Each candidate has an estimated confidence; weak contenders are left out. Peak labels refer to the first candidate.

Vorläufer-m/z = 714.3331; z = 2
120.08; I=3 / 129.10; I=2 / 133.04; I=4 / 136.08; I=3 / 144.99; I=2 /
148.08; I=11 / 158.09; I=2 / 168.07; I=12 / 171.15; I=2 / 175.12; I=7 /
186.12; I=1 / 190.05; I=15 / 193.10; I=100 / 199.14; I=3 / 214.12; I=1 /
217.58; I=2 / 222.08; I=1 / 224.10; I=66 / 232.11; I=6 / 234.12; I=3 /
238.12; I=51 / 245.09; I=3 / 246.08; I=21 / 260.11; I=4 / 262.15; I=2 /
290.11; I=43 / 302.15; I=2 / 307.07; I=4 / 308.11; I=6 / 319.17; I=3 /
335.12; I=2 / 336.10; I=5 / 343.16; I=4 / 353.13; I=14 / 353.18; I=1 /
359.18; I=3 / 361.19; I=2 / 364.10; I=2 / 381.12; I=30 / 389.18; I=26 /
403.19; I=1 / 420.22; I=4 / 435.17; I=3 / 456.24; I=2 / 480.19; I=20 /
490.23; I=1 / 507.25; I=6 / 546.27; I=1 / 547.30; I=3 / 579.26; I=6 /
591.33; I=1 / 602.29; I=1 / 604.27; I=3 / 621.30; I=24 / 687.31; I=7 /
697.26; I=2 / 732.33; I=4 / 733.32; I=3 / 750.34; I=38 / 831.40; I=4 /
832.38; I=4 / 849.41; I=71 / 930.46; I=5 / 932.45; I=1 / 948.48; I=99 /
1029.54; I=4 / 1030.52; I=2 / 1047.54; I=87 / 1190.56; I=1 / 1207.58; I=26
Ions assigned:
| m/z | ion |
|---|---|
| 175.12 | y1 +R |
| 262.15 | y2 +S |
| 319.17 | y3 +G |
| 420.22 | y4 +T |
| 507.25 | y5 +S |
| 621.30 | y6 +N |
| 750.34 | y7 +E |
| 849.41 | y8 +V |
| 948.48 | y9 +V |
| 1047.54 | y10 +V |
| 1207.58 | y11 +C(cam) |
| 381.12 | b2 +(cam)-YC(cam) |
| 480.19 | b3 +V |
| 579.26 | b4 +V |
| 158.09 | y1-NH3 |
| 302.15 | y3-NH3 |
| 403.19 | y4-NH3 |
| 490.23 | y5-NH3 |
| 604.27 | y6-NH3 |
| 732.33 | y7-H2O |
| 733.32 | y7-NH3 |
| 831.40 | y8-H2O |
| 832.38 | y8-NH3 |
| 930.46 | y9-H2O |
| 1029.54 | y10-H2O |
| 1030.52 | y10-NH3 |
| 193.10 | a1 |
| 353.13 | a2 |
| 171.15 | int. VV-CO |
| 199.14 | int. VV |
| 232.11 | int. C(cam)V-CO |
| 260.11 | int. C(cam)V |
| 343.16 | int. VEN |
| 359.18 | int. C(cam)VV |
| 133.04 | immonium C(cam) |
| 136.08 | immonium Y |
Proposed peptide: (cam)-YC(cam)VVVENSTGSR
Conf.: 0.85
Molecular formula: C58H94N18O22S; Calculated mass: 1426.6511 Da; Error: +0.4 ppm; Bond coverage: 11 of 11; Protein match: Titin (Ttn, A2ASS6); Organism: Mus musculus; Residues the ladder does not order: none

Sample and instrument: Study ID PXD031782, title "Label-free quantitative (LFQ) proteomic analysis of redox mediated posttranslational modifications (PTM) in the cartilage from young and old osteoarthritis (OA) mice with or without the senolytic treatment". Sample species: Mus musculus. Recorded for this sample: strain: C57BL/6; material: knee joint cartilage; health: osteoarthritis (anterior cruciate ligament transection). enzyme=trypsin. The peptides were measured on Q Exactive HF.